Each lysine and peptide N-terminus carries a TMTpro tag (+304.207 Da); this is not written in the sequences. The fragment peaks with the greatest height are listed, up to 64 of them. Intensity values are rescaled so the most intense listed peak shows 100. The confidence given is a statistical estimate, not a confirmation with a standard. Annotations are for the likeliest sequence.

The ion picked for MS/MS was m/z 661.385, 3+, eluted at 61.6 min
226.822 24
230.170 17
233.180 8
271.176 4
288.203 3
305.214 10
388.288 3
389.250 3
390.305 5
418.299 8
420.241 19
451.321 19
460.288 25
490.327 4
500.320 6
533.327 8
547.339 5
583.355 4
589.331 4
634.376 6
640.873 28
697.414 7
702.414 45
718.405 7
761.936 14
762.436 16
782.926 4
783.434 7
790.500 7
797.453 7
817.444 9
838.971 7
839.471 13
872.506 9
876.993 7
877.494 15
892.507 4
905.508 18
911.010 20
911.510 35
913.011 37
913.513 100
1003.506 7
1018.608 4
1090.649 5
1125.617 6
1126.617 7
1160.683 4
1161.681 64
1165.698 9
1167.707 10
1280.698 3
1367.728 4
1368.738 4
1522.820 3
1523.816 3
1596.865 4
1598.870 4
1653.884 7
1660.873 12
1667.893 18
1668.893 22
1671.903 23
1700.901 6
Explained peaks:
288.203: y(2) +IR
389.250: y(3) +T
460.288: y(4) +A
589.331: y(5) +E
702.414: y(6) +L
817.444: y(7) +D
1003.506: y(9) +GE
718.405: y(10)^2 +K
782.926: y(11)^2 +E
418.299: b(1) +L
547.339: b(2) +E
490.327: b(3)^2 +K
1165.698: b(5) +GE
583.355: b(5)^2
640.873: b(6)^2 +D
697.414: b(7)^2 +L
761.936: b(8)^2 +E
797.453: b(9)^2 +A
271.176: y(2)-NH3
838.971: b(10)-H2O^2
839.471: b(10)-NH3^2
390.305: a(1)
305.214: intact tag
762.436: b(8)^2 M+1
783.434: y(11)^2 M+1
Call: LEKGEDLEATIR (99%)
Calculated mass: 1981.1341 Da | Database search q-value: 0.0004 | Observed mass: 1981.133 Da

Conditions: The protein sample was treated with trypsin for digestion. MS instrument: Orbitrap Fusion Lumos.